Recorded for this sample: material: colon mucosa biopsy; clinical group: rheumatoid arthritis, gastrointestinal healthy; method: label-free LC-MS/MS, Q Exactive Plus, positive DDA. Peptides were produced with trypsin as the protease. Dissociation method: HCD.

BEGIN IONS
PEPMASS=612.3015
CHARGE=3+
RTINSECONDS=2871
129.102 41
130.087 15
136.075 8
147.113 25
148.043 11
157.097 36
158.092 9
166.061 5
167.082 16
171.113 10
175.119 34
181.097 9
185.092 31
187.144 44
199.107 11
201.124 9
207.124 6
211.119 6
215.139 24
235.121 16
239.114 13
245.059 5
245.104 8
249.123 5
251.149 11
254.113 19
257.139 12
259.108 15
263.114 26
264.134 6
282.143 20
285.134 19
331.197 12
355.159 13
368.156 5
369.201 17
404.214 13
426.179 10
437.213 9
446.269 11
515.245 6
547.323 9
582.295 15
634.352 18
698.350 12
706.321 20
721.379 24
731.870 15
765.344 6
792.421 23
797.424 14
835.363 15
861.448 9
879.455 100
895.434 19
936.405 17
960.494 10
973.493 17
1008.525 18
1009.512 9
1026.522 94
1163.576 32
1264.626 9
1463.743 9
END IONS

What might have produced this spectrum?
* PSSTPTTHFSASSTTLGR 99%

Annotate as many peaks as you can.
157.10 -> a2, 158.09 -> y1-NH3, 167.08 -> b2-H2O, 171.11 -> int. LG, 175.12 -> y1, 181.10 -> int. TP-H2O, 185.09 -> b2, 187.14 -> int. TL-CO, 199.11 -> int. TP, 211.12 -> int. TH-CO, 215.14 -> int. TL, 239.11 -> int. TH, 254.11 -> b3-H2O, 257.14 -> int. HF-CO, 285.13 -> int. HF, 355.16 -> b4-H2O, 437.21 -> int. PTTH, 446.27 -> y4, 547.32 -> y5, 582.30 -> y11++, 634.35 -> y6, 721.38 -> y7, 731.87 -> y14++, 792.42 -> y8, 861.45 -> y9-H2O, 879.46 -> y9, 1026.52 -> y10, 1163.58 -> y11, 1264.63 -> y12